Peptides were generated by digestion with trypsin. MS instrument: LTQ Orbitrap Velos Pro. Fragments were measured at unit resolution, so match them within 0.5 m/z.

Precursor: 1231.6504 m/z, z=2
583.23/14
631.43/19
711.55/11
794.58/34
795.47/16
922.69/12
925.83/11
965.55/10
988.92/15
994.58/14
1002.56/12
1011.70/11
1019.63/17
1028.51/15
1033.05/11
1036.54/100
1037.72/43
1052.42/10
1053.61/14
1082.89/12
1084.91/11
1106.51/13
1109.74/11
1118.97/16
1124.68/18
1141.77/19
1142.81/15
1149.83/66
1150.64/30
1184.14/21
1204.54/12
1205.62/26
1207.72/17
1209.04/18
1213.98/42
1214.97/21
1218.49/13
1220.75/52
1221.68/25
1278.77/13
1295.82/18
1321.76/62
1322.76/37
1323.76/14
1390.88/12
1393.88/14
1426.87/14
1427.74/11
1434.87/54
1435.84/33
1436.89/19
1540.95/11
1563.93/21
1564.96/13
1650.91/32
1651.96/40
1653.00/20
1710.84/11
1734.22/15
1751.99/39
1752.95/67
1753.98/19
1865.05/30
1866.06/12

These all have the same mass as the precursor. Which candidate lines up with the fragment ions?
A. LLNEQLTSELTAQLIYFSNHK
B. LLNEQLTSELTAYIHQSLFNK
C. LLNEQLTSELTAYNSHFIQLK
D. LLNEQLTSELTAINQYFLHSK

Choose D, LLNEQLTSELTAINQYFLHSK.

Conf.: 99%
Peak assignments: y(5) at 631.43; b(6) at 711.55; y(6) at 794.58; y(7) at 922.69; b(9)-NH3 at 1011.70; y(8)-NH3 at 1019.63; b(9) at 1028.51; y(8) at 1036.54; y(8) M+1 at 1037.72; b(10)-NH3 at 1124.68; b(10) at 1141.77; b(10) M+1 at 1142.81; y(9) at 1149.83; y(9) M+1 at 1150.64; y(10) at 1220.75; y(10) M+1 at 1221.68; b(12)-H2O at 1295.82; y(11) at 1321.76; y(11) M+1 at 1322.76; b(13) at 1426.87; b(13) M+1 at 1427.74; y(12) at 1434.87; y(12) M+1 at 1435.84; b(14) at 1540.95; y(13) at 1563.93; y(13) M+1 at 1564.96; y(14) at 1650.91; b(15)-NH3 at 1651.96; b(15)-NH3 M+1 at 1653.00; y(15) at 1751.99; y(16) at 1865.05; y(16) M+1 at 1866.06